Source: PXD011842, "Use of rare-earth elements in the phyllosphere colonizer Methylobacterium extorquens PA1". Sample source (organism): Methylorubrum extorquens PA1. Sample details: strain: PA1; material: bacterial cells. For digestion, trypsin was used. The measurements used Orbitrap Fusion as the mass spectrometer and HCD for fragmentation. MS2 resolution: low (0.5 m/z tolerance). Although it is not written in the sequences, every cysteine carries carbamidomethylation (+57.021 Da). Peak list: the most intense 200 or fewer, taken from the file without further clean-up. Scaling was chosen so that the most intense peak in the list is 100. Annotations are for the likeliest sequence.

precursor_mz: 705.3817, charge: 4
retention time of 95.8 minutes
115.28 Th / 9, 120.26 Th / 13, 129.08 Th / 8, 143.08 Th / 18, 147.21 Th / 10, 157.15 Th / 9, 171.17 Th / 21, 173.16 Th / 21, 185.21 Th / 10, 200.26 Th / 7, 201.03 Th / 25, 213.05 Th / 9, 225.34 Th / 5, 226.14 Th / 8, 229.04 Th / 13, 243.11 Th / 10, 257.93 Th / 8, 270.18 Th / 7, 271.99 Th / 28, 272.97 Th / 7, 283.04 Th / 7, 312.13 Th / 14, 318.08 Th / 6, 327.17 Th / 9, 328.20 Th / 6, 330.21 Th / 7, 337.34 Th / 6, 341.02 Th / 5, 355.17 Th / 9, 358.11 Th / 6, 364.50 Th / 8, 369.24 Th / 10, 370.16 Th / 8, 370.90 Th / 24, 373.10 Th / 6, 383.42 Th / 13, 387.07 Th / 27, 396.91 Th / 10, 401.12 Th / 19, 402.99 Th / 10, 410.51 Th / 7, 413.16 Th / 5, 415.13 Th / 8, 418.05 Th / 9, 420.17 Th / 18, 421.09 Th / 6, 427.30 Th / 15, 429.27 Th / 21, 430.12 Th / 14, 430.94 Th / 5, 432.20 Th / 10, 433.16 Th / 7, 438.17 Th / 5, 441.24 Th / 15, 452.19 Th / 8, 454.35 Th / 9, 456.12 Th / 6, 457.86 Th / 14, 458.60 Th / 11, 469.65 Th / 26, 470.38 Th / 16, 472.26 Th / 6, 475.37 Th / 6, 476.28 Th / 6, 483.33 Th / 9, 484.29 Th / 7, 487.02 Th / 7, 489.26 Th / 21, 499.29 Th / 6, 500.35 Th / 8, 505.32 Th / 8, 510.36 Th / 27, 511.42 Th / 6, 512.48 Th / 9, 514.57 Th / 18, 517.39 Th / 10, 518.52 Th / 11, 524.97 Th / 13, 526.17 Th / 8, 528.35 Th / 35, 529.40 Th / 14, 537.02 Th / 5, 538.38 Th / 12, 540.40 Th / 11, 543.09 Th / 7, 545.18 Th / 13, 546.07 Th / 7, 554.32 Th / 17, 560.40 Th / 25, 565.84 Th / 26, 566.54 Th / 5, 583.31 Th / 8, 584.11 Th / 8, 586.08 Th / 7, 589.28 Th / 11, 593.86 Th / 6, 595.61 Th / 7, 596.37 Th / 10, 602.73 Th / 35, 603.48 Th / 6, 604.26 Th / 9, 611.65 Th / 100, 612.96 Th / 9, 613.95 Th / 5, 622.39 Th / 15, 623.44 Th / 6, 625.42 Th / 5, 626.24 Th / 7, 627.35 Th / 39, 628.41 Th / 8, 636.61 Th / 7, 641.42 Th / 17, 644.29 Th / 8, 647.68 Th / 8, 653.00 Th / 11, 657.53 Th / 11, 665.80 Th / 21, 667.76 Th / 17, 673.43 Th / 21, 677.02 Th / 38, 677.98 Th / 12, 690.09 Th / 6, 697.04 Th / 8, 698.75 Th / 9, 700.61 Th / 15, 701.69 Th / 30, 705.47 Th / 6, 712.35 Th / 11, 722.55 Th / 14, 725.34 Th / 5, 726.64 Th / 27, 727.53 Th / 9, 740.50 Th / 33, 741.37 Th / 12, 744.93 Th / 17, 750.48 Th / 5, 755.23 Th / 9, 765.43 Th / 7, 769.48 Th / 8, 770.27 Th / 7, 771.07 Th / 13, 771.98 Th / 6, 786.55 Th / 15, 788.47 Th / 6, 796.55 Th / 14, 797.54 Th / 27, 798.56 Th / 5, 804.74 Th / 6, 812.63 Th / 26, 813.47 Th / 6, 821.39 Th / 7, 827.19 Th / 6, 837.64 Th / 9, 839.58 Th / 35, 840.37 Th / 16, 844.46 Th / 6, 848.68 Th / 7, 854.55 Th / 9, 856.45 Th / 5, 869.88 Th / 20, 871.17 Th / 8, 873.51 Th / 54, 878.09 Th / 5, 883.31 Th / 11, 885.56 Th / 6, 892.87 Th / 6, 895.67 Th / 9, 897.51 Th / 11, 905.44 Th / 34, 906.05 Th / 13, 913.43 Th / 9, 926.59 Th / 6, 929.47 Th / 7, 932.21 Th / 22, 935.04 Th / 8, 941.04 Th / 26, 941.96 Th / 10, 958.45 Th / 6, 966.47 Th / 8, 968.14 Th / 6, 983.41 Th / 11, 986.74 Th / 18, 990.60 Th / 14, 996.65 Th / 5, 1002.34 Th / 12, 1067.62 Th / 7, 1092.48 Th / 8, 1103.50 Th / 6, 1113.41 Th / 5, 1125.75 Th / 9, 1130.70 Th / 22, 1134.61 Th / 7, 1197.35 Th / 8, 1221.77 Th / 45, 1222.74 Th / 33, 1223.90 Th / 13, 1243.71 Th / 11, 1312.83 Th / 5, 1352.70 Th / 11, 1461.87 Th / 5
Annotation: y11++ 611.65 | y25+++ 873.51 | y11 1221.77 | b6 627.35 | y12++ 677.02 | b5 528.35 | b8 839.58 | y17++ 905.44 | b7 740.50 | y11 isotope 1222.74 | b5-H2O 510.36 | y13++ 726.64 | y15++ 812.63 | y18++ 941.04 | b4 429.27 | a2 173.16 | y16++ 869.88 | b5 isotope 529.40 | y7 796.55 | y19++ 990.60 | b7 isotope 741.37 | y12 1352.70 | y1 147.21 | y5 596.37 | y14++ 755.23 | y3 355.17 | y8 895.67 | y4 483.33 | b6 isotope 628.41 | b5-H2O isotope 511.42 | y9 996.65
Suggested sequence: VTDIVVIVVAADDGVMPQTVEAIQHAK
Match probability: 99%
Mods: none | Calculated monoisotopic mass: 2817.4946 Da | Mass error: +1.1 ppm | Bonds covered: 21 of 26 | Protein: Translation initiation factor IF-2 (infB, A0A2N9AQR3) | Taxon: Methylorubrum extorquens | Measured neutral mass: 2817.498 Da | Residues whose order the peaks leave open: V1-T2, D3-I4, P17-Q18, E21-A22, H25-A26